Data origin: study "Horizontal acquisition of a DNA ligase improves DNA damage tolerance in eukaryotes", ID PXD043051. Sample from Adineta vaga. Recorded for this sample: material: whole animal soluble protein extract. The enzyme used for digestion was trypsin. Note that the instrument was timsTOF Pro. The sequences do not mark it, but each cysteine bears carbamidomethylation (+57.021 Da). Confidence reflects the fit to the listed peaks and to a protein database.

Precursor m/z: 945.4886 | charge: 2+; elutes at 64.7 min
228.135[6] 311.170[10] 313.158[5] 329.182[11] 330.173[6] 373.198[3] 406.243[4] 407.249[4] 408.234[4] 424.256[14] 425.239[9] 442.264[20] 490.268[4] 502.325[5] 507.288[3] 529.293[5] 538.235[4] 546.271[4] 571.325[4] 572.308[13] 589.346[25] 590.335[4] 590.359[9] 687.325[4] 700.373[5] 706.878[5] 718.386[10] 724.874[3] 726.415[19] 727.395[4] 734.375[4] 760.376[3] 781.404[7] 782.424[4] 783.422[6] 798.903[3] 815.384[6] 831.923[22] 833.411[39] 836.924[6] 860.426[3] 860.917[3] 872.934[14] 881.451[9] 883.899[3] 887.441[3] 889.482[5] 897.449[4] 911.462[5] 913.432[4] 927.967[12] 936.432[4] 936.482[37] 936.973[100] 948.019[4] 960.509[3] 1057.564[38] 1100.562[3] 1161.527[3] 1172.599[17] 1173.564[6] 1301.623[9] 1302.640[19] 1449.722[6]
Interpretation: QVTLFEDPAYHSLIEK
Reliability: confident
Modifications: none
Chemical formula: C87H132N20O27
Theoretical neutral mass: 1888.9571 Da
Neutral mass: 1888.963 Da
Order not shown by the fragments: L13-K16
Peak assignments:
- 228.135: b2+
- 311.170: b3-H2O+
- 329.182: b3+
- 424.256: b4-H2O+
- 425.239: b4-NH3+
- 442.264: b4+
- 502.325: y4+
- 529.293: y9++
- 571.325: b5-H2O+
- 572.308: b5-NH3+
- 589.346: b5+
- 700.373: b6-H2O+
- 718.386: b6+
- 726.415: y6+
- 781.404: y13++
- 798.903: b14-H2O++
- 815.384: b7-H2O+
- 831.923: y14++
- 833.411: b7+
- 872.934: y15-NH3++
- 881.451: y15++
- 889.482: y7+
- 913.432: b8-NH3+
- 936.482: prec-H2O++
- 936.973: prec-NH3++
- 960.509: y8+
- 1057.564: y9+
- 1172.599: y10+
- 1301.623: b11+